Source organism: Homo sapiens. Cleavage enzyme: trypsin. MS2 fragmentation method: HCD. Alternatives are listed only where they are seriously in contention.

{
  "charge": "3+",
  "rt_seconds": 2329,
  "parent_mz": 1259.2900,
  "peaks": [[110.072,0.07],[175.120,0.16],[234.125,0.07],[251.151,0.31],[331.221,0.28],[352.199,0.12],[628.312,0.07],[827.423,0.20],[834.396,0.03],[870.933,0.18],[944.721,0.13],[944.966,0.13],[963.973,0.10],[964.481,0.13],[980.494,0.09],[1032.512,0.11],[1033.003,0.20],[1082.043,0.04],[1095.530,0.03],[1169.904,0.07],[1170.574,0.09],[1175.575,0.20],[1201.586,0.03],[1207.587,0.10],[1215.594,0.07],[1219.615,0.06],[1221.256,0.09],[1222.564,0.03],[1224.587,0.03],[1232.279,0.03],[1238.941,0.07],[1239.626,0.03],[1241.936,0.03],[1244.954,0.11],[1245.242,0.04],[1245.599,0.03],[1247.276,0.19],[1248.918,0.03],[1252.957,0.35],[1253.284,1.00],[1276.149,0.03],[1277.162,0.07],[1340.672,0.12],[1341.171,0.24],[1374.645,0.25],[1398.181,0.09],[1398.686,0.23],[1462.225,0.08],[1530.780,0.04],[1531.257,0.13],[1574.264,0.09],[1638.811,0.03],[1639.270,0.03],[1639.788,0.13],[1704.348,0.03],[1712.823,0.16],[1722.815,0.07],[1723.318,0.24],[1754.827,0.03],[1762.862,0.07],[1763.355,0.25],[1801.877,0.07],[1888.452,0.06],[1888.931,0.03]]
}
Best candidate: LHTFESHKDEIFQVHWSPHNETILASSGTDRR with an M+1 precursor (confidence 90%)
Modifications: none | Formula: C166H248N50O52 | Explained intensity: 68% | Protein match: Histone-binding protein RBBP7 (RBBP7, Q16576) | Organism: Homo sapiens | Precursor neutral mass: 3774.848 Da (M+1 peak) | Residues whose order the peaks leave open: F12-Q13, P18-D30
Fragment matches: 110.072: immonium H, 175.120: y1, 251.151: b2, 331.221: y2, 352.199: b3, 628.312: b5, 827.423: y15++, 834.396: b7-H2O, 870.933: y16++, 963.973: y17++, 964.481: y17++ M+1, 980.494: b8, 1032.512: y18++, 1082.043: y19++, 1095.530: b9, 1175.575: y30+++, 1219.615: y21++, 1221.256: y31+++, 1224.587: b10, 1252.957: p-H2O+++, 1253.284: p-NH3+++, 1276.149: y22++, 1340.672: y23++, 1341.171: y23++ M+1, 1398.181: y24++, 1398.686: b23-NH3++, 1462.225: y25++, 1530.780: y26++, 1574.264: y27++, 1638.811: y28++, 1722.815: b30++, 1723.318: b30++ M+1, 1762.862: y30++, 1763.355: y30++ M+1